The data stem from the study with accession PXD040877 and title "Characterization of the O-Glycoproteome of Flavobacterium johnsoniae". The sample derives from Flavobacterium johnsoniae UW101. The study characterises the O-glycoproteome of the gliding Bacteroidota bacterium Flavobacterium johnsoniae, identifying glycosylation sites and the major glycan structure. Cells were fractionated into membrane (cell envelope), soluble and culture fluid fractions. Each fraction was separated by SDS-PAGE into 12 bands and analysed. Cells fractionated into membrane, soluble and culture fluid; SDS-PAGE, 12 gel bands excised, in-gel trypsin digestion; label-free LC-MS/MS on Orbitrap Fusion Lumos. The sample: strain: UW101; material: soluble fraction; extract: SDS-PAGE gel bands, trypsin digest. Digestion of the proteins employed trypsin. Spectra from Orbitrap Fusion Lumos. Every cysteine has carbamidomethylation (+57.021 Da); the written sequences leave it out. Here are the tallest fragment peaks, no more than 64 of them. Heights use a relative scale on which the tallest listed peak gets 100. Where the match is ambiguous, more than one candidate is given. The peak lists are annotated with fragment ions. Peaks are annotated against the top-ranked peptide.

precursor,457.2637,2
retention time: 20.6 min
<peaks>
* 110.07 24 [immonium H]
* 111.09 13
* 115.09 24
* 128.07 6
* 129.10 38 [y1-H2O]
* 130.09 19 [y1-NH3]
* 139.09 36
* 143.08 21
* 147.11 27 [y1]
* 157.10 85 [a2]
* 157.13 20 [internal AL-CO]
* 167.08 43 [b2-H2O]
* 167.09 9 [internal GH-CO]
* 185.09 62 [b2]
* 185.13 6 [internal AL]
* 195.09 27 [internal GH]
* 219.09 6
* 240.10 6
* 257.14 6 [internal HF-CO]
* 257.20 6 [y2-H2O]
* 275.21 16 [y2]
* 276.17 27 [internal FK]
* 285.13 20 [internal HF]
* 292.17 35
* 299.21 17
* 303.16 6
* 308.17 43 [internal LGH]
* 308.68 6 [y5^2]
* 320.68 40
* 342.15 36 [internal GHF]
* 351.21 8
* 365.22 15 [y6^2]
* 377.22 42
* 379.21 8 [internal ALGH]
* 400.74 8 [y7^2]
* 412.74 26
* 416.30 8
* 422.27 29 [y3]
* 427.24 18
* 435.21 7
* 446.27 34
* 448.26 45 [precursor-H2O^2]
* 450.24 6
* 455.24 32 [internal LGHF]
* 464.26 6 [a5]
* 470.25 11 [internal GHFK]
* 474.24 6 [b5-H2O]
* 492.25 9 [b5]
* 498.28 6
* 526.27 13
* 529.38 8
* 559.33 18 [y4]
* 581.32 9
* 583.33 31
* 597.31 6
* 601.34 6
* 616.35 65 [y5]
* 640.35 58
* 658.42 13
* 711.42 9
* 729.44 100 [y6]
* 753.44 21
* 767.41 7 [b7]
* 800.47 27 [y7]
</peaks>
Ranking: {"(ac)-AALGHFKK": 0.85}
Mods: acetylation on the N-terminus | Mass error: -5.8 ppm | Backbone bonds with an ion: 7 of 7 | From protein: Large ribosomal subunit protein uL3 (rplC, A5FMY1) | Residues: 63-70 | Taxon: Flavobacterium johnsoniae | Order not fixed by the main ion series: none